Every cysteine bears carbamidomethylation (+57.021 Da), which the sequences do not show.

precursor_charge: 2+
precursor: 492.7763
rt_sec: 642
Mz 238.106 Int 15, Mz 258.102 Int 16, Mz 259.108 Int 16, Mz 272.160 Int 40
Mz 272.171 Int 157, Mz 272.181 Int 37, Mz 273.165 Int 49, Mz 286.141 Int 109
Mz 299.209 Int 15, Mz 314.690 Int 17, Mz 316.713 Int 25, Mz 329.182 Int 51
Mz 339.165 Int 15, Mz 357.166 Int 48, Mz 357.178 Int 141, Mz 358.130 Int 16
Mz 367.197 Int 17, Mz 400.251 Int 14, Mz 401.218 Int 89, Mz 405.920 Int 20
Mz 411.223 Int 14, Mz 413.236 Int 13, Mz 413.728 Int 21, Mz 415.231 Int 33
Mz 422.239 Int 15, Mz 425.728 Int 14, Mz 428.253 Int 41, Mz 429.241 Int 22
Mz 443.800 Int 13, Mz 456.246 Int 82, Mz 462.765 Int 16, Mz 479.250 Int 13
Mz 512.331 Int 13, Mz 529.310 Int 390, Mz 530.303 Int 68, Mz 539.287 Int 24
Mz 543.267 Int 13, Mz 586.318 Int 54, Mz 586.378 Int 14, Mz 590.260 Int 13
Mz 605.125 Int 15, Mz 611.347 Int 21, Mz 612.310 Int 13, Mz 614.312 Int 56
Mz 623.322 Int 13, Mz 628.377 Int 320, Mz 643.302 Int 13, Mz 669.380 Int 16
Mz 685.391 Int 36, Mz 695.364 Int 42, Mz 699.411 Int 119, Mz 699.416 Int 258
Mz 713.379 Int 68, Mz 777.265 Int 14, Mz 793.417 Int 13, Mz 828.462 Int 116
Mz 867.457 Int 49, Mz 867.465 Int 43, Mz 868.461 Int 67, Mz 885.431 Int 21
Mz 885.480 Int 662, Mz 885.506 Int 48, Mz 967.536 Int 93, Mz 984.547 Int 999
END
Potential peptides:
- VGEAVKEPR: 99%
PTMs: none | Calculated monoisotopic mass: 983.5400 Da | Precursor error: -2.0 ppm | Bond coverage: 7 of 8 | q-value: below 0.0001 | Organism: Caulobacter vibrioides | Neutral mass: 983.538 Da
Fragment ions: 272.171 = y2 | 401.218 = y3 | 529.310 = y4 | 628.377 = y5 | 314.690 = y5 2+ | 699.416 = y6 | 828.462 = y7 | 885.480 = y8 | 286.141 = b3 | 357.178 = b4 | 456.246 = b5 | 713.379 = b7 | 611.347 = y5-NH3 | 867.465 = y8-H2O | 868.461 = y8-NH3 | 339.165 = b4-H2O | 695.364 = b7-H2O | 793.417 = b8-NH3 | 329.182 = a4 | 428.253 = a5 | 685.391 = a7 | 984.547 = precursor | 299.209 = internal AVK

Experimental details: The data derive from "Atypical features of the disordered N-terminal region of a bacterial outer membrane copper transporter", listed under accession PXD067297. Biological source: Caulobacter vibrioides NA1000. Sample conditions: strain: NA1000; medium: PYE. The sample was digested using trypsin. For these measurements the instrument was timsTOF Pro.